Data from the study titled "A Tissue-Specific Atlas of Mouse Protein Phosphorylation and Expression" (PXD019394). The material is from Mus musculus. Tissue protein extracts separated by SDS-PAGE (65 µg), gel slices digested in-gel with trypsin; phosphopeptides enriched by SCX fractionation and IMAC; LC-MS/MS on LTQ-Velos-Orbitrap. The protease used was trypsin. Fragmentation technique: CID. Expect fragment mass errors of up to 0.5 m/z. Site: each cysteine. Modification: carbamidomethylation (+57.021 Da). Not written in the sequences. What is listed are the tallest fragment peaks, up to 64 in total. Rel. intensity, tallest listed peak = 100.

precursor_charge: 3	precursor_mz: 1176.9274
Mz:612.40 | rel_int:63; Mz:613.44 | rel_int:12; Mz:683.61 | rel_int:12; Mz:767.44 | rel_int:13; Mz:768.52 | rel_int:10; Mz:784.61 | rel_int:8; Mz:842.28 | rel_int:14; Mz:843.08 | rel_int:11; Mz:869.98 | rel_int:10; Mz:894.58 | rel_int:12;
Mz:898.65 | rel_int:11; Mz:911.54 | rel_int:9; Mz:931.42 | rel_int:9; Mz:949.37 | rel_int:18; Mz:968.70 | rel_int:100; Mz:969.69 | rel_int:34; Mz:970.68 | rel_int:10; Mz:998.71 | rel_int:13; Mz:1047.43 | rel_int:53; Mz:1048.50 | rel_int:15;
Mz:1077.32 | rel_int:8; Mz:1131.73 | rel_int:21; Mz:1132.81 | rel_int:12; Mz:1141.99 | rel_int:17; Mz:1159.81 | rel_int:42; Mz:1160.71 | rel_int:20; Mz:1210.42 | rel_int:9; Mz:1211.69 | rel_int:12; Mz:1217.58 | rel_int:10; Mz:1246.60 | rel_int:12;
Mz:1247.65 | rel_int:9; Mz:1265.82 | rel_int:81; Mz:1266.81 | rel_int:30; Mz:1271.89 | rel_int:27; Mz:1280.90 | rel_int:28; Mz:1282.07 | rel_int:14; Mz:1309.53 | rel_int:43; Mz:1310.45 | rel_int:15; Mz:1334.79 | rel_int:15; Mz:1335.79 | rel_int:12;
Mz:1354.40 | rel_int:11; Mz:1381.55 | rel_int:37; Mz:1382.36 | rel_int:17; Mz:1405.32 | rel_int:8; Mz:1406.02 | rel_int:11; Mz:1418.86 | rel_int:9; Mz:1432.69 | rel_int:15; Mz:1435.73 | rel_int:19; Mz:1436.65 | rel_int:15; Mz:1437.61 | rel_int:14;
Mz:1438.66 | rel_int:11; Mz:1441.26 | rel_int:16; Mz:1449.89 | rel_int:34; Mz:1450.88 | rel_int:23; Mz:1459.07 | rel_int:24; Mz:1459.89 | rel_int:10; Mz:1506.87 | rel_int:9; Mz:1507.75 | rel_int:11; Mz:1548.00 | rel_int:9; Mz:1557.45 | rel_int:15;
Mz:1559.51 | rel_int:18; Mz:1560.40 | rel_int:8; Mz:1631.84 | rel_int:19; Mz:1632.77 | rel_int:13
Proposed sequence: VQAINQLGSSPDPQPVTLYSGEDYPSTAPVIQR selected as M+1
Match probability: 0.30
Not ruled out: VQAINQLGSSPDPQ[Deamidated]PVTLYSGEDYPSTAPVIQR [0.25]; VQAIN[Deamidated]QLGSSPDPQPVTLYSGEDYPSTAPVIQR [0.10]
Explained peaks, taking the likeliest candidate: 612.40: y5, 784.61: y7 +TA, 968.70: y9 +PS, 1131.73: y10 +Y, 1246.60: y11 +D, 1432.69: y13 +GE, 898.65: y16 2+ +LYS, 998.71: y18 2+ +VT, 1047.43: y19 2+ +P, 1159.81: y21 2+ +PQ, 1217.58: y22 2+ +D, 1265.82: y23 2+ +P, 1309.53: y24 2+ +S, 1381.55: y26 2+ +GS, 767.44: b7, 911.54: b9 +GS, 1435.73: b14, 1631.84: b16 +PV, 1077.32: b21 2+, 1280.90: b24 2+ +EDY, 1449.89: b28-H2O 2+, 1548.00: b30-H2O 2+, 613.44: y5 13C, 969.69: y9 13C, 1132.81: y10 13C, 1247.65: y11 13C, 1436.65: b14 13C, 1632.77: b16 13C